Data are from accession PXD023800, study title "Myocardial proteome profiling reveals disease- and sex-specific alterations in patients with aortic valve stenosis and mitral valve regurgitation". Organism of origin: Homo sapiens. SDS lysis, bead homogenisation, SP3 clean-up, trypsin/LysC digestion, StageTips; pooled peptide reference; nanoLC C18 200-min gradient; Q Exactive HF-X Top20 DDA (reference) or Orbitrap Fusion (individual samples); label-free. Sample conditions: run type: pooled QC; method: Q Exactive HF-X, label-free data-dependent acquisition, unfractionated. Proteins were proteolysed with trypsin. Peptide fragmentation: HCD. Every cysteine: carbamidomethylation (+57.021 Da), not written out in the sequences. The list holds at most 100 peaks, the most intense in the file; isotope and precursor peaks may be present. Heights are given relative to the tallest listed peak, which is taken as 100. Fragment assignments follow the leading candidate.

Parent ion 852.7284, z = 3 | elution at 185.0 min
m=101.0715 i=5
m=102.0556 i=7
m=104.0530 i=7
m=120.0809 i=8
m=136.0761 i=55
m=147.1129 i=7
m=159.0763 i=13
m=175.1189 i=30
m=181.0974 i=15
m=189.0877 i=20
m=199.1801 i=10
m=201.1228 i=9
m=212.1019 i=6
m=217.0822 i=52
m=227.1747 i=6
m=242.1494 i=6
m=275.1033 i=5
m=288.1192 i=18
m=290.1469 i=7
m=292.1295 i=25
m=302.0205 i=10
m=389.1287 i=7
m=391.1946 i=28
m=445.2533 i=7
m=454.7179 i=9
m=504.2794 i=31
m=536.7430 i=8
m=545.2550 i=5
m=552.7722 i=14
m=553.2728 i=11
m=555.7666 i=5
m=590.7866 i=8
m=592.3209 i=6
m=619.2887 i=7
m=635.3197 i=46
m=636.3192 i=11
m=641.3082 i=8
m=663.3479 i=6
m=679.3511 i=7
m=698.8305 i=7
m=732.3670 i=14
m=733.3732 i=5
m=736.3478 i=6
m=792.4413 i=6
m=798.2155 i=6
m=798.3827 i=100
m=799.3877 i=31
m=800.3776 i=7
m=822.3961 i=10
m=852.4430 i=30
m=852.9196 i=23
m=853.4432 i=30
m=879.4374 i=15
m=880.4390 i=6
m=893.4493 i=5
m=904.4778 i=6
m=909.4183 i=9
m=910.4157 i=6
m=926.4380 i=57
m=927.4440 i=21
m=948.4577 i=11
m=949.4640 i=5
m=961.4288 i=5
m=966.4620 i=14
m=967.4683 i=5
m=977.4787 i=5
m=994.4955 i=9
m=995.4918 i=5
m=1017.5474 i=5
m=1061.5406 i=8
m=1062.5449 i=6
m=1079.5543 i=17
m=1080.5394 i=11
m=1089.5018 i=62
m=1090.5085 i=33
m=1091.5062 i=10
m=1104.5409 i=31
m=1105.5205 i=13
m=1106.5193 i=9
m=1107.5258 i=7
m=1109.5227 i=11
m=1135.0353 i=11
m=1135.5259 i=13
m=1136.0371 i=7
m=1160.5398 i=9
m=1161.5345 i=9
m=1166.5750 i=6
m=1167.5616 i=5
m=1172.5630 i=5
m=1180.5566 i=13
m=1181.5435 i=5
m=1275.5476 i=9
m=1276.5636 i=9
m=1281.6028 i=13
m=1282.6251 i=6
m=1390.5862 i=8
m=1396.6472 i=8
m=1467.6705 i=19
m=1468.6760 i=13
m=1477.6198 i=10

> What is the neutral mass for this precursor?
Neutral mass = 3 × (m/z − 1.00728) = 2555.163 Da.

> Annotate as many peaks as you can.
y1 +R at 175.1189, y2 +D at 290.1469, y3 +T at 391.1946, y4 +L at 504.2794, y5 +M at 635.3197, y6 +Y at 798.3827, y7 +Q at 926.4380, y8 +Y at 1089.5018, y8++ at 545.2550, y9 +A at 1160.5398, y10 +N(deam) at 1275.5476, y11 +D at 1390.5862, y12 +S at 1477.6198, y19++ at 1135.0353, b2 +SE at 217.0822, b3 +A at 288.1192, b6 +PPH at 619.2887, b7 +I at 732.3670, b8 +F at 879.4374, b9 +S at 966.4620, b10 +I at 1079.5543, b11 +S at 1166.5750, b12 +D at 1281.6028, b12++ at 641.3082, b13 +N(deam) at 1396.6472, b13++ at 698.8305, b14 +A at 1467.6705, b17++ +YQY at 961.4288, y7-NH3 at 909.4183, y7-H2O++ at 454.7179, y8-NH3++ at 536.7430, y20-H2O++ at 1161.5345, b9-H2O at 948.4577, b10-H2O at 1061.5406, a2 at 189.0877, internal SI at 201.1228, internal YQ at 292.1295, internal SDN(deam)A at 389.1287, internal PPHI at 445.2533, internal PPHIF at 592.3209, internal PPHIFS at 679.3511, imm. Q at 101.0715, imm. E at 102.0556, imm. M at 104.0530, imm. F at 120.0809, imm. Y at 136.0761, y5 iso1 at 636.3192, b7 iso1 at 733.3732, y6 iso1 at 799.3877, b8 iso1 at 880.4390, y7-NH3 iso1 at 910.4157, y7 iso1 at 927.4440, b9-H2O iso1 at 949.4640, b9 iso1 at 967.4683, b10-H2O iso1 at 1062.5449, y8 iso1 at 1090.5085, y8 iso2 at 1091.5062, b14 iso1 at 1468.6760

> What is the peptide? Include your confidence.
1) SEAPPHIFSISDN(deam)AYQYMLTDR (0.99)